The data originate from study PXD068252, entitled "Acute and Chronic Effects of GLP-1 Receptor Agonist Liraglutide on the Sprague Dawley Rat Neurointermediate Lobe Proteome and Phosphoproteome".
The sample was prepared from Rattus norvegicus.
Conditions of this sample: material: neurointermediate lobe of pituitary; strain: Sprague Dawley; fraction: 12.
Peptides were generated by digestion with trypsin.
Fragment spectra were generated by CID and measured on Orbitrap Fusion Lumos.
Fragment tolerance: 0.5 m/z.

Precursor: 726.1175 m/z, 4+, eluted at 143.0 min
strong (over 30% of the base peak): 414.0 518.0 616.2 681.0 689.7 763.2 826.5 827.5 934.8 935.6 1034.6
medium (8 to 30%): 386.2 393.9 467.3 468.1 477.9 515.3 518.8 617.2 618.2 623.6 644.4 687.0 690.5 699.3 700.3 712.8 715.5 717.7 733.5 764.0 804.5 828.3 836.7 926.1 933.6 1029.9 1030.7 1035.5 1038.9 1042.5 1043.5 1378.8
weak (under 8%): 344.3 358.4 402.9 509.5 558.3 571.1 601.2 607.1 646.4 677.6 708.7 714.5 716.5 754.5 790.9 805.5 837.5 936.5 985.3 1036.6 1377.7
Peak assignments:
386.2 → y3
414.0 → y7²⁺
467.3 → b6²⁺
477.9 → y8²⁺
515.3 → y4 or b2-H2O
518.0 → b7²⁺
616.2 → y5
617.2 → y5 M+1
646.4 → b3
714.5 → y13²⁺
715.5 → b4-H2O
733.5 → b4
763.2 → y14²⁺
804.5 → b5
805.5 → b5 M+1
826.5 → y7
827.5 → y7 M+1
836.7 → y15²⁺
933.6 → b6
934.8 → y17²⁺
985.3 → y18²⁺
1034.6 → b7
1035.5 → b7 M+1
1038.9 → b17²⁺
1377.7 → b10
Proposed peptides:
- [TMTpro]-LDLSAETPVFPGN[Deamidated]GDEQPLTENPR	98%
Elemental formula: C120[13C]7H198N30[15N]2O45 | Calculated monoisotopic mass: 2900.4364 Da | Mass error: +1.5 ppm | Protein match: Pro-opiomelanocortin (Pomc, P01194) | Protein positions: 52-75 | Organism: Rattus norvegicus